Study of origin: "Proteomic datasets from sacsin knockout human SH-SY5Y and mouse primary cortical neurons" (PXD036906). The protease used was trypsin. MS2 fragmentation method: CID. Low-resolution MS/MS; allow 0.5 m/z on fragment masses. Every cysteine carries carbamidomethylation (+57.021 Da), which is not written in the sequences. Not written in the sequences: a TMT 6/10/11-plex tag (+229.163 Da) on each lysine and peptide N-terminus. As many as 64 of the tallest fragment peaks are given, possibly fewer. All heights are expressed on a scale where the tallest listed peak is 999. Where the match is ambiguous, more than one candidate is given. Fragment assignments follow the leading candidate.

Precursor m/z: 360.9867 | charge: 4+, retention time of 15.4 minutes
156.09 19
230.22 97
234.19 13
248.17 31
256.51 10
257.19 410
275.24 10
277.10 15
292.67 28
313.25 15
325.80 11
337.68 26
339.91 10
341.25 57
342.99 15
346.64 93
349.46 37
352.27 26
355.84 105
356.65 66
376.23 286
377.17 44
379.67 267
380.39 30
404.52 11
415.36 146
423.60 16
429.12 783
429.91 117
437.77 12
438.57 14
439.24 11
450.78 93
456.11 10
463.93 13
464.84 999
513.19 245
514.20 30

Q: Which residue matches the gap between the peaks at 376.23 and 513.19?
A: Observed 136.96, residue mass 137.06, matched to histidine (H).

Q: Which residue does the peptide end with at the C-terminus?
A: K = lysine.

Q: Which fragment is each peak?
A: {"257.19": "y2++", "292.67": "y3++", "376.23": "y1", "377.17": "y1 isotope", "379.67": "b3++", "429.12": "b4++", "464.84": "b5++", "513.19": "y2", "514.20": "y2 isotope"}

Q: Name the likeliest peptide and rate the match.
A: KGNVAHK (98%)

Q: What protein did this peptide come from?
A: Testican-1 (Spock1, Q62288), residues 122 to 128.

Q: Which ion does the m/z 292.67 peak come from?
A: The annotation at m/z 292.67 is y3++, which stands for the last 3 residues (AHK), charge 2+.

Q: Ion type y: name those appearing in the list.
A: y1, y2 and y3.